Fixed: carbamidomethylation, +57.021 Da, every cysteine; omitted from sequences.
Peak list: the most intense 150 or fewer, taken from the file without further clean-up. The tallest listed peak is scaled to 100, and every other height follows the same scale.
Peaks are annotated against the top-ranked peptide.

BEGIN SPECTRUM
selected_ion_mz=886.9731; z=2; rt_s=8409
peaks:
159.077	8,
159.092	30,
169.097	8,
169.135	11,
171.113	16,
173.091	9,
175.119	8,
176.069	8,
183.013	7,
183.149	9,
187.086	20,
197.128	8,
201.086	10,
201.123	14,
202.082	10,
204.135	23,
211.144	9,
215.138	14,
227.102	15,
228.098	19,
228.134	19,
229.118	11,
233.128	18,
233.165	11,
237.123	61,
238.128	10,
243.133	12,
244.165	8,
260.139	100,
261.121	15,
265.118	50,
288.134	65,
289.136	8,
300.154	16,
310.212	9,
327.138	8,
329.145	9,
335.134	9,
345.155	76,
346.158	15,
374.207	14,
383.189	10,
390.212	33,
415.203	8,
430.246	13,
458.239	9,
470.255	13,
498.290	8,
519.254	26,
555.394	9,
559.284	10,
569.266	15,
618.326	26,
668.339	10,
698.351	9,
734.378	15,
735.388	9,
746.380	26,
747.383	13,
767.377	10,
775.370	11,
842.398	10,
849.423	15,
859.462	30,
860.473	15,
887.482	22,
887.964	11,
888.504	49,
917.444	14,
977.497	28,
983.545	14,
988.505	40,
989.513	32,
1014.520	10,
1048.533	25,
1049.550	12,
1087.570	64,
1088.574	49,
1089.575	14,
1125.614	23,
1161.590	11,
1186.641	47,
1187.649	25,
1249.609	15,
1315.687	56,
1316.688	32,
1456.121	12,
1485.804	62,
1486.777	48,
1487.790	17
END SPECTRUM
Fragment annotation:
- 204.135: y2
- 390.212: y3
- 519.254: y4
- 618.326: y5
- 746.380: y6
- 859.462: y7
- 988.505: y8
- 1087.570: y9
- 1186.641: y10
- 1315.687: y11
- 1485.804: y13
- 288.134: b2
- 345.155: b3
- 458.239: b4
- 569.266: b5-H2O
- 668.339: b6-H2O
- 260.139: a2
- 430.246: a4
- 171.113: internal-GL
- 201.123: internal-EV-CO
- 215.138: internal-LE-CO
- 228.134: internal-QV
- 229.118: internal-EV
- 243.133: internal-LE
- 300.154: internal-GLE
- 159.092: imm. W
- 289.136: b2 M+1
- 346.158: b3 M+1
- 747.383: y6 M+1
- 860.473: y7 M+1
- 989.513: y8 M+1
- 1088.574: y9 M+1
- 1089.575: y9 M+2
- 1187.649: y10 M+1
- 1316.688: y11 M+1
Proposed peptide: TWGLEVVELQVEWGK
Posterior probability: 90%
Modifications: none
Theoretical neutral mass: 1771.9145 Da
Precursor mass error: +9.7 ppm
Cleavages seen: 12 of 14
Protein's organism: Aquifex aeolicus
Order taken from the database: T1-W2, G14-K15

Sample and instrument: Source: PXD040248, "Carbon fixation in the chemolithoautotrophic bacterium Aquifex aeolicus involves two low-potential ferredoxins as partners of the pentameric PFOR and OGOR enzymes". Sample source (organism): Aquifex aeolicus. Sample details: strain: VF5; material: cells; medium: SME mineral medium with H2/CO2 and thiosulfate; time: late exponential phase; extract: soluble fraction. The protein sample was treated with trypsin for digestion. The fragmentation method was HCD, and the measurements were made on Q Exactive.